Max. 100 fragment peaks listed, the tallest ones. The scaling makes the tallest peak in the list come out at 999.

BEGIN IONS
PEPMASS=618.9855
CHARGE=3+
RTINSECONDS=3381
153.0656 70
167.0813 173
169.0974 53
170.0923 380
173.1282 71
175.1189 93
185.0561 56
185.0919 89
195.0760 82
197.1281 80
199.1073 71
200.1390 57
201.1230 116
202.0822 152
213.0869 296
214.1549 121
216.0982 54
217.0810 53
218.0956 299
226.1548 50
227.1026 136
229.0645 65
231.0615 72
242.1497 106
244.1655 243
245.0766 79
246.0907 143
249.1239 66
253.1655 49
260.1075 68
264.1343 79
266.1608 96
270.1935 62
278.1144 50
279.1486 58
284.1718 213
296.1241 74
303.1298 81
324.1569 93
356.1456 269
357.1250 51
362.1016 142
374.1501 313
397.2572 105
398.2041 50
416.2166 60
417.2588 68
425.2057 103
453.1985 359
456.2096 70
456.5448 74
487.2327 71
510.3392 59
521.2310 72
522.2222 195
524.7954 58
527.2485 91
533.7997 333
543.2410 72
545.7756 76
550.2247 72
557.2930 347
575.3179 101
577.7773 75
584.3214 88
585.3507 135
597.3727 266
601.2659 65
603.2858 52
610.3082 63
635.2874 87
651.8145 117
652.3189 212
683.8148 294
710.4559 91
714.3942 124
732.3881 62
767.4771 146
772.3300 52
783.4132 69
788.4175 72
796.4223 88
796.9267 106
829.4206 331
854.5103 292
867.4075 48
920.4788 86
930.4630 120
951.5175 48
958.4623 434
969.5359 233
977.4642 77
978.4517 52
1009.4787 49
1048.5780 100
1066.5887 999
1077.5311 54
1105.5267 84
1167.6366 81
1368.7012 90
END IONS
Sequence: NMQLSNTPDSGISLLHK, confident
Calculated mass: 1853.9305 Da
Precursor error: +2.2 ppm
Share of listed intensity explained: 37%
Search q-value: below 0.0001
Observed mass: 1853.935 Da
Order not shown by the fragments: N1-M2, S5-N6, H16-K17
Matched peaks: y2+ (284.1718); y3+ (397.2572); y4+ (510.3392); y5+ (597.3727); y6+ (710.4559); y7+ (767.4771); y8+ (854.5103); y9+ (969.5359); y10+ (1066.5887); y10++ (533.7997); y11+ (1167.6366); y11++ (584.3214); y13+ (1368.7012); b2+ (246.0907); b3+ (374.1501); b4+ (487.2327); y2-H2O+ (266.1608); y9-H2O+ (951.5175); y10-H2O+ (1048.5780); y10-H2O++ (524.7954); y11-H2O++ (575.3179); y15-H2O++ (796.4223); b2-NH3+ (229.0645); b3-NH3+ (357.1250); b7-NH3+ (772.3300); a2+ (218.0956); internal-SNT (303.1298); internal-LSNT (416.2166); y15-H2O++ 13C (796.9267)
Another precursor seems to contribute: LRFPAEDEFPDLSSHNNHM[+15.9949]AK, charge 4, m/z 618.54; its peaks: b2+ (270.1935); b3+ (417.2588); b5+ (585.3507); b6+ (714.3942); b7+ (829.4206); b8+ (958.4623); b9+ (1105.5267)

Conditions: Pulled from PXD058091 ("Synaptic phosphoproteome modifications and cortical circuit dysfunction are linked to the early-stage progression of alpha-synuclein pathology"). Sample: Mus musculus. The sample: strain: C57; material: sensorimotor cortex homogenate; treatment: alpha-synuclein preformed fibrils; time: 3 months post-injection; extract: phosphopeptide enrichment (PolyMAC). Proteins were digested with trypsin. These are HCD spectra acquired on Orbitrap Fusion Lumos.